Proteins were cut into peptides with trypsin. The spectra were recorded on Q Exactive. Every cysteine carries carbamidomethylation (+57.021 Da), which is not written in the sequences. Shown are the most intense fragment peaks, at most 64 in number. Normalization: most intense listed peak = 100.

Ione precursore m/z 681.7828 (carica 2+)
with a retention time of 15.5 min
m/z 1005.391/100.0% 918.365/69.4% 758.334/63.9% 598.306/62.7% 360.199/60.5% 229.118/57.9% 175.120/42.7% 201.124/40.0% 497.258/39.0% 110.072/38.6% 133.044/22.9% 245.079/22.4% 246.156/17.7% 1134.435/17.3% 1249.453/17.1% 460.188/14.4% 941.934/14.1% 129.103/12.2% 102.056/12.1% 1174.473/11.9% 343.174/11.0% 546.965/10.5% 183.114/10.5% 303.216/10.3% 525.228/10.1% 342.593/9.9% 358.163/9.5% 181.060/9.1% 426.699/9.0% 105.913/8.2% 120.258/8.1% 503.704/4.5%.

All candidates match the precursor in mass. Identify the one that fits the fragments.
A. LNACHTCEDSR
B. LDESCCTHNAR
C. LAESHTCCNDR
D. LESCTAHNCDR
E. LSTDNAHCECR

Choose B, LDESCCTHNAR. The number of matched b and y ions is 2 for A, 12 for B, 2 for C, 2 for D and 3 for E.

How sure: 0.99
Fragment annotation: 102.056 is imm E; 110.072 is imm H; 133.044 is imm C(cam); 175.120 is y(1); 201.124 is a(2); 229.118 is b(2); 245.079 is internal DE; 246.156 is y(2); 343.174 is y(3)-NH3; 358.163 is b(3); 360.199 is y(3); 497.258 is y(4); 598.306 is y(5); 758.334 is y(6); 918.365 is y(7); 1005.391 is y(8); 1134.435 is y(9); 1249.453 is y(10)